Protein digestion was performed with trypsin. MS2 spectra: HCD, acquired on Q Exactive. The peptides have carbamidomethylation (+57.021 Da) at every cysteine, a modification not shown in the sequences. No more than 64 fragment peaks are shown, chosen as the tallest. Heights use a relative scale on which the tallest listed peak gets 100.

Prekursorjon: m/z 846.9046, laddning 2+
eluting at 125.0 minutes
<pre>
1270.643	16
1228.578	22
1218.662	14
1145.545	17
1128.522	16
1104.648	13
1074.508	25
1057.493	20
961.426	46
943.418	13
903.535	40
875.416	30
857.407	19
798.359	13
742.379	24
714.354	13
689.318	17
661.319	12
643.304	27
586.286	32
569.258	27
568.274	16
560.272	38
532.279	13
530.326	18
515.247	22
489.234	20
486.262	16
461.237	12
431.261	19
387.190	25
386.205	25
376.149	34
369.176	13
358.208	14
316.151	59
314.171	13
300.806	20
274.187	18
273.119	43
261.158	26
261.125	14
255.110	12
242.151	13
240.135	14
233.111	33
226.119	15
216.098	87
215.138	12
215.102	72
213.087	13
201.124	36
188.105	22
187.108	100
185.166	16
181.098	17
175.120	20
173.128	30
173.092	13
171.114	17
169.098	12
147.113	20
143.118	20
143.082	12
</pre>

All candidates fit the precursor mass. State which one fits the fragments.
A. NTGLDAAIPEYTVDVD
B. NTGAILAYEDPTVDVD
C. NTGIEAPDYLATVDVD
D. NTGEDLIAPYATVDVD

The peptide is NTGIEAPDYLATVDVD (C). Count the b and y ions that match: 6 for A, 4 for B, 10 for C and 5 for D.

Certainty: near certain
Peak assignments: a2 at 188.11; y2-H2O at 215.10; b2 at 216.10; y2 at 233.11; b3-H2O at 255.11; b3 at 273.12; int(IEA) at 314.17; int(TVD) at 316.15; a4 at 358.21; b4-NH3 at 369.18; int(PDY) at 376.15; b4 at 386.21; int(ATVD) at 387.19; int(PDYL) at 489.23; b5 at 515.25; int(PDYLA) at 560.27; b6-H2O at 568.27; b6-NH3 at 569.26; b6 at 586.29; int(PDYLAT) at 661.32; y7-H2O at 714.35; b8 at 798.36; b9-H2O at 943.42; b9 at 961.43; b10-NH3 at 1057.49; b10 at 1074.51; b11-NH3 at 1128.52; b11 at 1145.55; b12-H2O at 1228.58